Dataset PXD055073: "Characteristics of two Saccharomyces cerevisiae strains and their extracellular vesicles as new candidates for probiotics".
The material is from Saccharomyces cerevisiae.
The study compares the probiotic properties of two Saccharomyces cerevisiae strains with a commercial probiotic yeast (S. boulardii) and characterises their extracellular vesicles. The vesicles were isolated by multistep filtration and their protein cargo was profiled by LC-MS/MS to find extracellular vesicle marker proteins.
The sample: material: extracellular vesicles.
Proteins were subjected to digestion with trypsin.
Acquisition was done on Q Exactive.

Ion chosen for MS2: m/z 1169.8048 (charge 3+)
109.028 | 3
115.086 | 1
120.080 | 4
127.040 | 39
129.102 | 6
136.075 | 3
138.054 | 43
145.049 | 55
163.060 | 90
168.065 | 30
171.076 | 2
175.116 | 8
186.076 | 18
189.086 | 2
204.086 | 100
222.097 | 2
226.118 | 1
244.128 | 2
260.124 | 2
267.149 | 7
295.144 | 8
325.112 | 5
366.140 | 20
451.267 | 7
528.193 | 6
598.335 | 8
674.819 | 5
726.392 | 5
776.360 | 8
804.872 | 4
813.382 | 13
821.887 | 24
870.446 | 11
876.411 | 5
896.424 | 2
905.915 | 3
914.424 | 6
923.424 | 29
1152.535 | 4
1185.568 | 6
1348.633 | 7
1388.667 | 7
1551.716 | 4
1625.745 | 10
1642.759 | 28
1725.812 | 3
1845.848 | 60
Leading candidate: FFYSNN(+1864.63)GSQFYIR - good
PTMs: an N-glycan of composition HexNAc2Hex9 on N6
Molecular formula: C148H219N21O76
Mass error: +0.2 ppm
Share of listed intensity explained: 61%
Cleavages seen: 7 of 12
Protein match: 1,3-beta-glucanosyltransferase GAS1 (GAS1, P22146)
Protein positions: 35-47
Neutral mass: 3506.393 Da
Assigned peaks: 175.116 y1; 451.267 y3; 598.335 y4; 726.392 y5; 870.446 y7; 1185.568 y10; 1348.633 y11; 674.819 y11++; 295.144 b2; 267.149 a2; 138.054 HexNAc fragment oxonium; 168.065 HexNAc-2H2O oxonium; 186.076 HexNAc-H2O oxonium; 204.086 HexNAc oxonium; 366.140 HexHexNAc oxonium; 528.193 Hex2HexNAc oxonium; 821.887 Y0++; 923.424 Y1++; 1642.759 Y0; 1845.848 Y1; 120.080 imm F; 136.075 imm Y